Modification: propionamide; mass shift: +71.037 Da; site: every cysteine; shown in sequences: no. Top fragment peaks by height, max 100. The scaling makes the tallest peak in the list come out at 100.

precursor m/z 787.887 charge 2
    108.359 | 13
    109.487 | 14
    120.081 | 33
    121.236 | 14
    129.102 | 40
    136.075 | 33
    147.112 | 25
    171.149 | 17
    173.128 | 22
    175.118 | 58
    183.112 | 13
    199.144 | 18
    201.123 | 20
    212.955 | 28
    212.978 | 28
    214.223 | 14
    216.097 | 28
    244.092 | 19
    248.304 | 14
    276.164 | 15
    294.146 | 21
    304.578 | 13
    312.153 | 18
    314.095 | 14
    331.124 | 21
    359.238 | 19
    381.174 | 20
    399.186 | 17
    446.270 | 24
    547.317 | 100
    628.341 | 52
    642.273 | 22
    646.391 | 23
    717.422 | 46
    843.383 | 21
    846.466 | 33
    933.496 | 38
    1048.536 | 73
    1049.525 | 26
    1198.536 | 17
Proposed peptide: [Gln->pyro-Glu]-QSLSQDSEAVTSALR, 0.99
Modified residues: cyclisation to pyroglutamate on the N-terminus
Chemical formula: C64H107N19O27
Bonds covered: 10 of 14
From protein: Mannose-6-phosphate isomerase (MPI, Q3SZI0)
Protein's organism: Bos taurus
Neutral mass: 1573.759 Da
Order taken from the database: Q1-L3, Q5-D6, A13-L14
Labelled peaks: 173.128 [int. SL-CO], 175.118 [y1], 183.112 [int. SL-H2O], 201.123 [int. SL], 216.097 [int. SQ], 244.092 [int. QD], 294.146 [b3-H2O], 312.153 [b3], 331.124 [int. SQD], 359.238 [y3], 381.174 [b4-H2O], 399.186 [b4], 446.270 [y4], 547.317 [y5], 642.273 [b6], 646.391 [y6], 717.422 [y7], 846.466 [y8], 933.496 [y9]

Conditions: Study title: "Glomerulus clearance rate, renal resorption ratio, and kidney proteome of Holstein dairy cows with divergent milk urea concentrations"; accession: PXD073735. The sample was obtained from Bos taurus. Conditions of this sample: strain: German Holstein; material: kidney cortex and medulla; medium: total mixed ration, 15% crude protein. Proteolysis: trypsin. Spectra were acquired on Q Exactive HF.